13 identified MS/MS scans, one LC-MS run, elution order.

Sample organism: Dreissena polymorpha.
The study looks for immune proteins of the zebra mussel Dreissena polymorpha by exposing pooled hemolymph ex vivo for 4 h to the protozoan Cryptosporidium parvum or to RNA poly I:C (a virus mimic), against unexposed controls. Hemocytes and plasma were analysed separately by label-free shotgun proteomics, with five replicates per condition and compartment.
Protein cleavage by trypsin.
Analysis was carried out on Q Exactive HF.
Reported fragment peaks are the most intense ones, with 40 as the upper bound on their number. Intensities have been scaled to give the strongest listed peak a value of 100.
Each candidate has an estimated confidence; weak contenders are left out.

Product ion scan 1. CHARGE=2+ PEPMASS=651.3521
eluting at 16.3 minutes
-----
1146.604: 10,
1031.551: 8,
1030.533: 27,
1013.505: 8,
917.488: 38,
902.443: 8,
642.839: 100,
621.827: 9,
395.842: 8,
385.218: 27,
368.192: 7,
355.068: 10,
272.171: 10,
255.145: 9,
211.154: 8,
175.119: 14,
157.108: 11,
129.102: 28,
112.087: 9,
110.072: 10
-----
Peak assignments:
- 175.119: y1 +R
- 272.171: y2 +P
- 917.488: y7
- 385.218: b3 +RVE
- 902.443: b7
- 1030.533: b8 +K
- 157.108: y1-H2O
- 255.145: y2-NH3
- 368.192: b3-NH3
- 1013.505: b8-NH3
- 642.839: precursor-NH3 2+
- 112.087: imm R-NH3
Suggested sequence: RVEPEQYKPR (fairly confident, 90%)

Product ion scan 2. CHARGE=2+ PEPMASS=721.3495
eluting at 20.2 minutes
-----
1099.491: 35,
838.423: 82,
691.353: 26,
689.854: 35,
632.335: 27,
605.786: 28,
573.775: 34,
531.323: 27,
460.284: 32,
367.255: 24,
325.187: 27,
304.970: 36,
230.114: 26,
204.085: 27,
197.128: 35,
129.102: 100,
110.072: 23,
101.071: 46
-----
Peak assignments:
- 460.284: y4
- 531.323: y5 +A
- 691.353: y6 +C(+57.02)
- 838.423: y7 +F
- 1099.491: y9 +NM(+15.99)
- 129.102: y1-H2O
- 197.128: b2-H2O
- 325.187: b3-H2O
- 101.071: imm Q
Suggested sequence: LTQNM(+15.99)FC(+57.02)AGQKK (fairly confident, 90%)

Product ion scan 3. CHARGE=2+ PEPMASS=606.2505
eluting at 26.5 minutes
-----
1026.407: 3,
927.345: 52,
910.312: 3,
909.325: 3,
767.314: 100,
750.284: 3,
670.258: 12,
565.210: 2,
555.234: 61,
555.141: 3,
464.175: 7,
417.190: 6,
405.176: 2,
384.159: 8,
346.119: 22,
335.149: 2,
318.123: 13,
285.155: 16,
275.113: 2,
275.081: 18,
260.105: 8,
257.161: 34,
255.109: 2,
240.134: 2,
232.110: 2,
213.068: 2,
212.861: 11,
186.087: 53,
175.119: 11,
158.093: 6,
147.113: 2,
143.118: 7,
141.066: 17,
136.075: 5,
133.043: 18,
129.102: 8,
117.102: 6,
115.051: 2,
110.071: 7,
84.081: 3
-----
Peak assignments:
- 175.119: y1 +R
- 335.149: y2 +C(+57.02)
- 555.234: y4 +GY
- 670.258: y5 +D
- 767.314: y6 +P
- 384.159: y6 2+
- 927.345: y7 +C(+57.02)
- 464.175: y7 2+
- 1026.407: y8 +V
- 115.051: b2 +GG
- 186.087: b3 +A
- 285.155: b4 +V
- 318.123: y2-NH3
- 750.284: y6-NH3
- 909.325: y7-H2O
- 910.312: y7-NH3
- 158.093: a3
- 257.161: a4
- 232.110: internal VC(+57.02)-CO
- 260.105: internal VC(+57.02)
- 133.043: imm C(cam)
- 136.075: imm Y
Suggested sequence: GGAVC(+57.02)PDGYC(+57.02)R (confident, 99%)

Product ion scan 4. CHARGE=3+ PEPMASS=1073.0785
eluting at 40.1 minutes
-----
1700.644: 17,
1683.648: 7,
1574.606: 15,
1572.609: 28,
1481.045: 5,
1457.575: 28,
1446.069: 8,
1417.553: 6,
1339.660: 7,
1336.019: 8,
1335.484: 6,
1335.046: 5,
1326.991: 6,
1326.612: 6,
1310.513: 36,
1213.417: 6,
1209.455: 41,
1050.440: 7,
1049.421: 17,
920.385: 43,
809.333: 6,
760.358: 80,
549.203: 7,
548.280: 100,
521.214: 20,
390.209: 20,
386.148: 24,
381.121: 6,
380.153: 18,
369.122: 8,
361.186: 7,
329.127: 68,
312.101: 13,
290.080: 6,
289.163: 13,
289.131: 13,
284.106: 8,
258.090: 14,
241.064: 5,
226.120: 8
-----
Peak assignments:
- 289.163: y3 +GGR
- 390.209: y4 +T
- 548.280: y6 +GT
- 760.358: y8 +PD
- 920.385: y9 +C(+57.02)
- 1049.421: y10 +E
- 1209.455: y11 +C(+57.02)
- 1310.513: y12 +T
- 1457.575: y13 +F
- 1572.609: y14 +D
- 1700.644: y15 +Q
- 258.090: b2 +C(+57.02)P
- 329.127: b3 +A
- 386.148: b4 +G
- 549.203: b5 +Y
- 1335.484: b22 2+
- 1683.648: y15-NH3
- 521.214: a5
- 226.120: internal PAG
- 289.131: internal C(+57.02)K
- 290.080: internal C(+57.02)E
- 381.121: internal GYC(+57.02)
Suggested sequence: C(+57.02)PAGYC(+57.02)ENGGYC(+57.02)KQDFTC(+57.02)EC(+57.02)PDGTTGGR (confident, 99%)

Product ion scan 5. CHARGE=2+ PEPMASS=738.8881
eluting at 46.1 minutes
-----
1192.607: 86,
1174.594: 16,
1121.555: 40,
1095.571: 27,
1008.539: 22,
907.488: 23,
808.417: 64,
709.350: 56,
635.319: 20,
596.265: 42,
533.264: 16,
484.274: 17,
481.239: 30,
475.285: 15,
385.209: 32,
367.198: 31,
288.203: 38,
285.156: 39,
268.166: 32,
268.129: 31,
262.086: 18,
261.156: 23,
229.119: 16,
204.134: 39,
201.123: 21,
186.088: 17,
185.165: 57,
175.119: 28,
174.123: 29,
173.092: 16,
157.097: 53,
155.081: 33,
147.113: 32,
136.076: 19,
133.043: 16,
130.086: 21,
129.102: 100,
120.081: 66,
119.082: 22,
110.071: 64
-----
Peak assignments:
- 147.113: y1 +K
- 204.134: y2 +G
- 367.198: y3 +Y
- 481.239: y4 +N
- 596.265: y5 +D
- 709.350: y6 +I
- 808.417: y7 +V
- 907.488: y8 +V
- 1008.539: y9 +T
- 1095.571: y10 +S
- 1192.607: y11 +P
- 157.097: b2 +VG
- 285.156: b3 +Q
- 130.086: y1-NH3
- 268.129: b3-NH3
- 129.102: a2
- 186.088: internal GQ
- 201.123: internal TV
- 229.119: internal ID
- 385.209: internal PSTV
- 484.274: internal PSTVV
- 136.076: imm Y
Suggested sequence: VGQPSTVVIDNYGK (confident, 99%)

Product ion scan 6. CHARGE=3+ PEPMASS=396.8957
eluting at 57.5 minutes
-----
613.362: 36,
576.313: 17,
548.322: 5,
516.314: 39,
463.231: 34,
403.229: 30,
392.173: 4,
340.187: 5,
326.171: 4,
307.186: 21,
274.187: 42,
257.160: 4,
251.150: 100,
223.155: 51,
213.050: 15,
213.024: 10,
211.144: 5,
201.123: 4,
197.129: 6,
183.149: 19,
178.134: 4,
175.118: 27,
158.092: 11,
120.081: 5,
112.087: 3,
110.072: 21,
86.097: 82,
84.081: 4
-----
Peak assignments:
- 175.118: y1 +R
- 274.187: y2 +V
- 403.229: y3 +E
- 516.314: y4 +L
- 613.362: y5 +P
- 307.186: y5 2+
- 251.150: b2 +HL
- 463.231: b4 +PD
- 576.313: b5 +L
- 158.092: y1-NH3
- 257.160: y2-NH3
- 223.155: a2
- 548.322: a5
- 183.149: internal LP-CO
- 211.144: internal LP
- 326.171: internal LPD
- 340.187: internal PLE
- 86.097: imm L/I
- 110.072: imm H
- 112.087: imm R-NH3
Suggested sequence: HLPDLPLEVR (confident, 99%)

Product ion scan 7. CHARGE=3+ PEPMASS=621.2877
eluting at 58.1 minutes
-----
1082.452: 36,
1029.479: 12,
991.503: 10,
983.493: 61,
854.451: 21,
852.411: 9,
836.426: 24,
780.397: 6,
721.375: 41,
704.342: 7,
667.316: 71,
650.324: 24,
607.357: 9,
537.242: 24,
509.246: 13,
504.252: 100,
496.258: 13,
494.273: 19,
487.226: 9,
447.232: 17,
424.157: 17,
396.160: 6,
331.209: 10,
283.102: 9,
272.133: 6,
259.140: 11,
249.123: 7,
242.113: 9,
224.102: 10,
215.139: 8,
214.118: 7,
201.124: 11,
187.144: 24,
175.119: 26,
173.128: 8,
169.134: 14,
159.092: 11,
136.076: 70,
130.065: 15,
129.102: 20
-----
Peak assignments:
- 175.119: y1 +R
- 447.232: y4 +GTN
- 504.252: y5 +G
- 667.316: y6 +Y
- 780.397: y7 +L
- 424.157: b4
- 537.242: b5 +I
- 650.324: b6 +L
- 852.411: b8 +AM
- 1082.452: b10 +DD
- 272.133: y2-NH3
- 487.226: y5-NH3
- 704.342: b7-NH3
- 396.160: a4
- 509.246: a5
- 136.076: imm Y
Suggested sequence: NGDHILAMDDLYGGTNR (confident, 99%)

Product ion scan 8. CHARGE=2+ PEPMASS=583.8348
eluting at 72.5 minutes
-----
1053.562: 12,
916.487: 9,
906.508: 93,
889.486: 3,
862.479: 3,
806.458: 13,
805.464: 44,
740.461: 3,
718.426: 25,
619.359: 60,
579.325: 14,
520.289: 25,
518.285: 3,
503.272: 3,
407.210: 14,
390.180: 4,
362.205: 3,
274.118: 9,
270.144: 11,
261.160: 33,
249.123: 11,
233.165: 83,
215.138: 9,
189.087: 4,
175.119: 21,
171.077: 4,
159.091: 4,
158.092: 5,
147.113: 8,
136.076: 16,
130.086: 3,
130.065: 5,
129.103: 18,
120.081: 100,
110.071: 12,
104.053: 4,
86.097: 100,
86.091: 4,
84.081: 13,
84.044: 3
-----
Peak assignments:
- 175.119: y1 +R
- 407.210: y3 +TM
- 520.289: y4 +L
- 619.359: y5 +V
- 718.426: y6 +V
- 805.464: y7 +S
- 906.508: y8 +T
- 1053.562: y9 +F
- 261.160: b2 +LF
- 362.205: b3 +T
- 158.092: y1-NH3
- 390.180: y3-NH3
- 503.272: y4-NH3
- 889.486: y8-NH3
- 518.285: y9-H2O 2+
- 233.165: a2
- 171.077: internal TS-H2O
- 189.087: internal TS
- 215.138: internal LT
- 249.123: internal FT
- 86.097: imm L/I
- 104.053: imm M
- 120.081: imm F
Suggested sequence: LFTSVVLTMR (confident, 99%)

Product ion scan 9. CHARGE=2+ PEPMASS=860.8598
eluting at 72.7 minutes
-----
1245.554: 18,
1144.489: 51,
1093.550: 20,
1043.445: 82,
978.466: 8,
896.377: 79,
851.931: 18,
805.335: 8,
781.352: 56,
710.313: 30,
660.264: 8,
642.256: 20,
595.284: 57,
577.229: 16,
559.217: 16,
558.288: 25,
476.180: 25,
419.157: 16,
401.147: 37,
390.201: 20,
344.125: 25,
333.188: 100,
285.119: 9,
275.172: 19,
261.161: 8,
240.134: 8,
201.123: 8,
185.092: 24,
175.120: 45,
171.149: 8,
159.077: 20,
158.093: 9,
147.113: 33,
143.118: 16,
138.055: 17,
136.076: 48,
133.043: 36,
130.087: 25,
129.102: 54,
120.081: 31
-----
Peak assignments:
- 175.120: y1 +R
- 333.188: y3 +GT
- 595.284: y5 +FD
- 710.313: y6 +D
- 781.352: y7 +A
- 896.377: y8 +D
- 1043.445: y9 +F
- 1144.489: y10 +T
- 1245.554: y11 +T
- 805.335: y15 2+
- 419.157: b4
- 476.180: b5 +G
- 577.229: b6 +T
- 158.093: y1-NH3
- 344.125: b3-H2O
- 401.147: b4-H2O
- 559.217: b6-H2O
- 660.264: b7-H2O
- 159.077: internal GT
- 120.081: imm F
- 136.076: imm Y
Suggested sequence: (-17.03)-QYSGGTTFDADFDGTR (confident, 99%)

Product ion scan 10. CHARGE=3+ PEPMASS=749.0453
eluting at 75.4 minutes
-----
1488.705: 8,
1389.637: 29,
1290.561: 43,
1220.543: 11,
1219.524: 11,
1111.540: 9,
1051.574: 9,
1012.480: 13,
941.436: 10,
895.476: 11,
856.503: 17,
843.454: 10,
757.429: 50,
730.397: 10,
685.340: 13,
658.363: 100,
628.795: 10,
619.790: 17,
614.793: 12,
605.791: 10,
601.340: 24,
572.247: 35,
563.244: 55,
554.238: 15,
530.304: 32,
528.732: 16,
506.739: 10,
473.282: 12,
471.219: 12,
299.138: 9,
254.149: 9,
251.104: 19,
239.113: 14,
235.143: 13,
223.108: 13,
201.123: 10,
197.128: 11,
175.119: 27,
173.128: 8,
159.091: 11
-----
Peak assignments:
- 175.119: y1 +R
- 473.282: y5
- 530.304: y6 +G
- 601.340: y7 +A
- 658.363: y8 +G
- 757.429: y9 +V
- 856.503: y10 +V
- 941.436: b8
- 471.219: b8 2+
- 1219.524: b10 +YD
- 1290.561: b11 +A
- 1389.637: b12 +V
- 1488.705: b13 +V
- 251.104: a2
- 197.128: internal PV
- 239.113: internal HT
Suggested sequence: DYPVIDHTYDAVVVGAGGAGLR (fairly confident, 90%)

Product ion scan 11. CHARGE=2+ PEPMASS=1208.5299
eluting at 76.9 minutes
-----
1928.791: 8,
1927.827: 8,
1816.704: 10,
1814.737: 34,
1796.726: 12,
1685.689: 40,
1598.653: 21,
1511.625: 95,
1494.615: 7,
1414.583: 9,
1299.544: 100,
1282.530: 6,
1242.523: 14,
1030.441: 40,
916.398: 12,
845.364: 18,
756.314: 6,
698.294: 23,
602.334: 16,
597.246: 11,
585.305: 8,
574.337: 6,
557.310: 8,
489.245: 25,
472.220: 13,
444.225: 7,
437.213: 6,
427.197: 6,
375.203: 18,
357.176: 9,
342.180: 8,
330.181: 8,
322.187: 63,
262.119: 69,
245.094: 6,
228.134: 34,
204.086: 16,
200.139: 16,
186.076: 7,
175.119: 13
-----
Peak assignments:
- 175.119: y1 +R
- 322.187: y2 +F
- 437.213: y3 +D
- 597.246: y4 +C(+57.02)
- 698.294: y5 +T
- 845.364: y6 +F
- 916.398: y7 +A
- 1030.441: y8 +N
- 1242.523: y10 +PD
- 1299.544: y11 +G
- 1414.583: y12 +D
- 1511.625: y13 +P
- 756.314: y13 2+
- 1598.653: y14 +S
- 1685.689: y15 +S
- 1814.737: y16 +E
- 1927.827: y17 +I
- 262.119: b2 +FN
- 375.203: b3 +I
- 489.245: b4 +N
- 602.334: b5 +I
- 1796.726: y16-H2O
- 245.094: b2-NH3
- 472.220: b4-NH3
- 585.305: b5-NH3
- 574.337: a5
- 200.139: internal NI-CO
- 228.134: internal NI
- 342.180: internal NIN
- 357.176: internal NIE
Suggested sequence: FNINIESSPDGPDNAFTC(+57.02)DFR (confident, 99%)

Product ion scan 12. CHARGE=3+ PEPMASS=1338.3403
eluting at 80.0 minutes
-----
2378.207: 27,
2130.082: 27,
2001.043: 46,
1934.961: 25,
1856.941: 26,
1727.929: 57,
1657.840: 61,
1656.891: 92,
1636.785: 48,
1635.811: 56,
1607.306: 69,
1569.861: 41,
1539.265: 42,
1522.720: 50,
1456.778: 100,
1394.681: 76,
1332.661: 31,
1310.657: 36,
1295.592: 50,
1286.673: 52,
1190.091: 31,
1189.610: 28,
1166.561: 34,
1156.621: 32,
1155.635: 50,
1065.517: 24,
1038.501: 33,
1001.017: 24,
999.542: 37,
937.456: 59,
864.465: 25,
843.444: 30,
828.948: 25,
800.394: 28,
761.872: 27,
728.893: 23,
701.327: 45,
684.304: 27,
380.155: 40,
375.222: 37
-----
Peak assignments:
- 375.222: y3 +LDK
- 843.444: y7
- 999.542: y8 +R
- 1155.635: y10 +GV
- 1286.673: y11 +M
- 1456.778: y13 +GL
- 728.893: y13 2+
- 1569.861: y14 +L
- 1656.891: y15 +S
- 828.948: y15 2+
- 1727.929: y16 +A
- 864.465: y16 2+
- 2001.043: y19 +GSE
- 1001.017: y19 2+
- 2130.082: y20 +E
- 2378.207: y22 +TF
- 1189.610: y22 2+
- 1607.306: y29 2+
- 701.327: b7
- 800.394: b8 +V
- 937.456: b9 +H
- 1038.501: b10 +T
- 1166.561: b11 +Q
- 1295.592: b12 +E
- 1394.681: b13 +V
- 1522.720: b14 +Q
- 761.872: b14 2+
- 1635.811: b15 +I
- 684.304: b7-NH3
- 1332.661: precursor-NH3 3+
Suggested sequence: VMAGDNLVHTQEVQITFEGSEASLGLMGVRPEEILDK (confident, 99%)

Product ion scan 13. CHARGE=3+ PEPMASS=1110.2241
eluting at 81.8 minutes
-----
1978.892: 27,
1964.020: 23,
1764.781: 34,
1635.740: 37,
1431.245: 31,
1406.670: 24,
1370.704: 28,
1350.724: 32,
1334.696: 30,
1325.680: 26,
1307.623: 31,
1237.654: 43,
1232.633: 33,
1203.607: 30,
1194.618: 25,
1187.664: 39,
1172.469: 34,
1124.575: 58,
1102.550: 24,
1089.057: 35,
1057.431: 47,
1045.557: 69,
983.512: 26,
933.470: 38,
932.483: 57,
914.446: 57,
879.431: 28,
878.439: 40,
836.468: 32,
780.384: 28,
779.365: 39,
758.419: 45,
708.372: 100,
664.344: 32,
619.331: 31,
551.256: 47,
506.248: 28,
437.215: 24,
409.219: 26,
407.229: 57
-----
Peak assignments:
- 407.229: y3 +PYK
- 708.372: y6 +PGF
- 836.468: y7 +K
- 1203.607: y10 +GYF
- 1635.740: y14
- 1764.781: y15 +E
- 1978.892: y17 +TL
- 914.446: b9
- 506.248: b10 2+ +P
- 1124.575: b11 +L
- 1237.654: b12 +L
- 619.331: b12 2+
- 1350.724: b13 +L
Suggested sequence: KEGPGLSMNPLLLTLEDDSDGYFKPGFPYK (fairly confident, 90%)